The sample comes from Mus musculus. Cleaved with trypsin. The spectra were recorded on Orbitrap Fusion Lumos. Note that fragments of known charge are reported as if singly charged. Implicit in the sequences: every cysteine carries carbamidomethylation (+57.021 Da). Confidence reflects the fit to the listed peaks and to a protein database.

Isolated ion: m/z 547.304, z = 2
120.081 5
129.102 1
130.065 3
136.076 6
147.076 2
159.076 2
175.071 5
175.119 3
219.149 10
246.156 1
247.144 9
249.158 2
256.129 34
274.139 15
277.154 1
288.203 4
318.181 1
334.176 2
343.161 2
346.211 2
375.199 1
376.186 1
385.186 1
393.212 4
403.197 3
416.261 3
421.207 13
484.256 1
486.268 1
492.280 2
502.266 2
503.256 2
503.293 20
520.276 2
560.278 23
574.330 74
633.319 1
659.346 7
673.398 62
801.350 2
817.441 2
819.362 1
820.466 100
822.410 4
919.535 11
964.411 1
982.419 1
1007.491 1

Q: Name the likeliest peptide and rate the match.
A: SSVFVASQLR [99%]

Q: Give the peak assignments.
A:
820.466	y7
574.330	y5
673.398	y6
256.129	b3-H2O
503.293	y4
274.139	b3
421.207	b4
919.535	y8
219.149	internal VF-CO
247.144	internal VF
175.071	b2
120.081	imm(F)
393.212	a4
288.203	y2
175.119	y1
416.261	y3
403.197	b4-H2O
502.266	b5-H2O
492.280	a5
520.276	b5
159.076	internal AS
147.076	a2
334.176	internal SVF
346.211	internal VFV
486.268	y4-NH3
318.181	internal FVA

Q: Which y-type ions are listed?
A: y1, y2, y3, y4, y5, y6, y7 and y8.

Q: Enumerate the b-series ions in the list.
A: b2, b3, b4 and b5.